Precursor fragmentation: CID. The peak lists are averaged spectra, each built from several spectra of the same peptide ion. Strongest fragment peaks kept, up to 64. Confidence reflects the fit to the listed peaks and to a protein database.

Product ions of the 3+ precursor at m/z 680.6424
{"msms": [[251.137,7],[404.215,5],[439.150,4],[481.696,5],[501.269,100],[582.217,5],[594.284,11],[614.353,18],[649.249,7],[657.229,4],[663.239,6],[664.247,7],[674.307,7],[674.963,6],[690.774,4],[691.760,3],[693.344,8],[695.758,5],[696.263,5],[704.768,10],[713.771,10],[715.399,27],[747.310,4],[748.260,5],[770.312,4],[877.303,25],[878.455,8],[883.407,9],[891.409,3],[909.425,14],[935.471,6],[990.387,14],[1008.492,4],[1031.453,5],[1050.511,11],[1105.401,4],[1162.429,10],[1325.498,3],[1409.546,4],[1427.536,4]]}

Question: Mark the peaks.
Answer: y4 404.215, y5 501.269, y5^2 251.137, y6 614.353, y7 715.399, y8 878.455, y9 935.471, y10 1050.511, b6 748.260, b7 877.303, b7^2 439.150, b8 990.387, b9 1105.401, b10 1162.429, b11 1325.498, b11^2 663.239, b12^2 713.771, b13^2 770.312, b12-H2O^2 704.768, precursor-NH3^3 674.963

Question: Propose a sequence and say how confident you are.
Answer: {"FSTHDC[Carbamidomethyl]EIN[Deamidated]GYTIPAGTR": "99%"}